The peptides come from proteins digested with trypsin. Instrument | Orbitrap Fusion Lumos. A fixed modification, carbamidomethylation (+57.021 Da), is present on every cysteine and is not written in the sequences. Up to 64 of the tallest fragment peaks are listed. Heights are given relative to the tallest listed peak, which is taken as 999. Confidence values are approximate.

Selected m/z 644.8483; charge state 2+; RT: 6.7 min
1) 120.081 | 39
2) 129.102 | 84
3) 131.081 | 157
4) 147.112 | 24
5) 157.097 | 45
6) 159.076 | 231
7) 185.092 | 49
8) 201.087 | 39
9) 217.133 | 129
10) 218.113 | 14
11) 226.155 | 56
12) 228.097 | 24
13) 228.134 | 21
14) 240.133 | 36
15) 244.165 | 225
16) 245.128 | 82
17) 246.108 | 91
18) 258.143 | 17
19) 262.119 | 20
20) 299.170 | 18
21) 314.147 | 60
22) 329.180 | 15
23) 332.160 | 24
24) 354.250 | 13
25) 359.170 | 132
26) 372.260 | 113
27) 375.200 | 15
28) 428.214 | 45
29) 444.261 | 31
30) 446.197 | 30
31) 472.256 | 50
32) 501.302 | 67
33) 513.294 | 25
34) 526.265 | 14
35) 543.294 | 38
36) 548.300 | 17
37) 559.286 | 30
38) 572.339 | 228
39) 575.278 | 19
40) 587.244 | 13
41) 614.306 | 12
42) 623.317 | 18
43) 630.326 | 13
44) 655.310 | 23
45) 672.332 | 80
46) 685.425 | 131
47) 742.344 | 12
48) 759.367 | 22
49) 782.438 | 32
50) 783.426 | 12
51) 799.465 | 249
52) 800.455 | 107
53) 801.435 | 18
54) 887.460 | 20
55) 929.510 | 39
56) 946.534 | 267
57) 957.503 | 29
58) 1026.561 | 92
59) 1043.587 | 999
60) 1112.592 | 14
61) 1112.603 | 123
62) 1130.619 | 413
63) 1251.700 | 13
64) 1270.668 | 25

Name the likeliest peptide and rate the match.
SASPFNLAEKPK (prob. 0.99)

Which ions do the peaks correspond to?
147.11 -> y1 | 244.17 -> y2 | 372.26 -> y3 | 501.30 -> y4 | 572.34 -> y5 | 685.43 -> y6 | 799.47 -> y7 | 946.53 -> y8 | 1043.59 -> y9 | 1130.62 -> y10 | 159.08 -> b2 | 246.11 -> b3 | 129.10 -> y1-H2O | 226.16 -> y2-H2O | 354.25 -> y3-H2O | 782.44 -> y7-NH3 | 929.51 -> y8-NH3 | 1026.56 -> y9-NH3 | 513.29 -> y9-H2O++ | 1112.60 -> y10-H2O | 228.10 -> b3-H2O | 587.24 -> b6-NH3 | 131.08 -> a2 | 218.11 -> a3 | 157.10 -> int. SP-CO | 185.09 -> int. SP | 201.09 -> int. AE | 217.13 -> int. PF-CO | 228.13 -> int. NL | 240.13 -> int. EK-H2O | 245.13 -> int. PF | 258.14 -> int. EK | 262.12 -> int. FN | 299.17 -> int. NLA | 314.15 -> int. SPF-H2O | 329.18 -> int. AEK | 332.16 -> int. SPF | 359.17 -> int. PFN | 375.20 -> int. FNL | 428.21 -> int. NLAE | 472.26 -> int. PFNL | 543.29 -> int. PFNLA | 672.33 -> int. PFNLAE | 120.08 -> imm. F

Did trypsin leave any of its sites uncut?
No, none.

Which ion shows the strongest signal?
m/z 1043.587 is due to y9, that is, the last 9 residues (PFNLAEKPK), charge 1+.

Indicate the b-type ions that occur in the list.
b2 and b3.